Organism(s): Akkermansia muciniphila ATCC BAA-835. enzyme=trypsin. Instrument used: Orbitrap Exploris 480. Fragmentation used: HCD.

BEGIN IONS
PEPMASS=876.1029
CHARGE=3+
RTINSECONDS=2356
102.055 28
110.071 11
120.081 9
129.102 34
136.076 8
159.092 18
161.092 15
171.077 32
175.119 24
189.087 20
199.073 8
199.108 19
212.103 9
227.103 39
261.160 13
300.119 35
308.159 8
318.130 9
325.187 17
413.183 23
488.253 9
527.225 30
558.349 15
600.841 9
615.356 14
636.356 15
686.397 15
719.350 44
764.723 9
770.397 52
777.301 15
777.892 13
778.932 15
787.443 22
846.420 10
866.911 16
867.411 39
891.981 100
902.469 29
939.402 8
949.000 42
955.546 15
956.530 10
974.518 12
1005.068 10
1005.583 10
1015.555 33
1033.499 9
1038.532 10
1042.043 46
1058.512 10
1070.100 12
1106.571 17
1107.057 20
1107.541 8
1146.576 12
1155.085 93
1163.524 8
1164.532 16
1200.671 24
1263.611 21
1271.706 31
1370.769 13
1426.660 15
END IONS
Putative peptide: TSEPEWNPEWVAGKLDTAAQLQR
Conf.: very strong, 99%
Elemental formula: C116H176N32O38 | Calculated monoisotopic mass: 2625.2823 Da | Matched intensity: 65% | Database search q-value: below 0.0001 | Organism: Akkermansia muciniphila | Observed mass: 2625.287 Da
Peaks accounted for: 102.055 is imm(E), 159.092 is imm(W), 161.092 is a2+, 171.077 is b2-H2O+, 175.119 is y1+, 189.087 is b2+, 199.108 is EP-CO internal, 212.103 is NP internal, 227.103 is EP internal, 300.119 is b3-H2O+, 318.130 is b3+, 413.183 is PEW internal, 527.225 is PEWN internal, 600.841 is y11++, 615.356 is y5+, 636.356 is y12++, 686.397 is y6+, 770.397 is y20+++, 778.932 is y14++, 787.443 is y7+, 891.981 is y16++, 902.469 is y8+, 949.000 is y17++, 1015.555 is y9+, 1042.043 is y18++, 1106.571 is y19++, 1146.576 is y20-NH3++, 1155.085 is y20++, 1200.671 is y11+, 1271.706 is y12+, 1370.769 is y13+